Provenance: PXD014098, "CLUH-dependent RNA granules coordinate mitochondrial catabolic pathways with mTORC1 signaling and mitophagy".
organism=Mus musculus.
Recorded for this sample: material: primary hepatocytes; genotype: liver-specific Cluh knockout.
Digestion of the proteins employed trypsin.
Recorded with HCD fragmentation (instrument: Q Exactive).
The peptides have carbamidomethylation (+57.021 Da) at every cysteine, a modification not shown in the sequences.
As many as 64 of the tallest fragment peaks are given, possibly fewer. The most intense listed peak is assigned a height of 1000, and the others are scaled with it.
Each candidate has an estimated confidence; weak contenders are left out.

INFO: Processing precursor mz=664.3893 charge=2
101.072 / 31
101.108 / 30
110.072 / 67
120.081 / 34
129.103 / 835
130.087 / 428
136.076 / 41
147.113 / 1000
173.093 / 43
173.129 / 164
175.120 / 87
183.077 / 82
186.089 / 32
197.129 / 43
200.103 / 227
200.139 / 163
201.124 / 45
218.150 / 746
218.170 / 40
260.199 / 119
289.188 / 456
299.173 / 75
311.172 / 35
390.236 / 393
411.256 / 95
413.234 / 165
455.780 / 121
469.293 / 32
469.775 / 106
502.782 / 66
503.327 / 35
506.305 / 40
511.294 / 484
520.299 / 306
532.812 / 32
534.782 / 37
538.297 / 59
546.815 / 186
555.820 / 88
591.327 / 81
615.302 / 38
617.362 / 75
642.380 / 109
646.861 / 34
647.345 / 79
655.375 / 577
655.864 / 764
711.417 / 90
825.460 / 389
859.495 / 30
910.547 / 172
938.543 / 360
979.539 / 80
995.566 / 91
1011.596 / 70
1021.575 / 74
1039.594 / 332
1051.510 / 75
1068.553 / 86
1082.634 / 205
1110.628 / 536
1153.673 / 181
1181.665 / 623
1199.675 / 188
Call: AQLRELNITAAK (confidence 99%)
PTMs: none; Error: +1.6 ppm; Matched intensity: 72%; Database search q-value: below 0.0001; Protein: Small ribosomal subunit protein eS7 (Rps7, P62082); Species: Mus musculus; Neutral mass: 1326.764 Da
Fragment assignments: y1+ = 147.113, y2+ = 218.150, y3+ = 289.188, y4+ = 390.236, y6+ = 617.362, y8+ = 859.495, b2+ = 200.103, b4+ = 469.293, b6+ = 711.417, b7+ = 825.460, b7++ = 413.234, b8+ = 938.543, b8++ = 469.775, b9+ = 1039.594, b9++ = 520.299, b10+ = 1110.628, b10++ = 555.820, b11+ = 1181.665, y1-H2O+ = 129.103, y1-NH3+ = 130.087, y2-H2O+ = 200.139, y2-NH3+ = 201.124, b2-NH3+ = 183.077, b9-H2O+ = 1021.575, b9-H2O++ = 511.294, b10-H2O++ = 546.815, a8+ = 910.547, a9+ = 1011.596, a10+ = 1082.634, a11+ = 1153.673, int(TA) = 173.093, Imm-Q = 101.072, Imm-K = 101.108